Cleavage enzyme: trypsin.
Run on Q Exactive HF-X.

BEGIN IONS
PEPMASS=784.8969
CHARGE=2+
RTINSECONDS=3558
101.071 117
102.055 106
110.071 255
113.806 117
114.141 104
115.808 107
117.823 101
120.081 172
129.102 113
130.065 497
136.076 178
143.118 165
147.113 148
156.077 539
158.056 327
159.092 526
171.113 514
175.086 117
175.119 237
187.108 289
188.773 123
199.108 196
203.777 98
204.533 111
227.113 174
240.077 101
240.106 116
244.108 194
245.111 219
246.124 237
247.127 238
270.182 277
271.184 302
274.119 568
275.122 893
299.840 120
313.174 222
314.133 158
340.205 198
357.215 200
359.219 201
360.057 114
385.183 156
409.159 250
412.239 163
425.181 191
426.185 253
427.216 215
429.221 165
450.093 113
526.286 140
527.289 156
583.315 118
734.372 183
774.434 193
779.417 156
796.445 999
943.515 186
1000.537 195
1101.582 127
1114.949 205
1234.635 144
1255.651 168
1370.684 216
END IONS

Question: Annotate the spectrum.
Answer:
- imm(F), 120.081
- imm(W), 159.092
- a2, 171.113
- y1, 175.119
- b2, 199.108
- b3, 314.133
- y14^2+, 734.372
- y7-NH3, 779.417
- y7, 796.445
- y8, 943.515
- y9, 1000.537
- y10, 1101.582
- y12, 1255.651
- y13, 1370.684

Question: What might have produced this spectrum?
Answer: {"TPDGPTGFPPGLWAR": "99%"}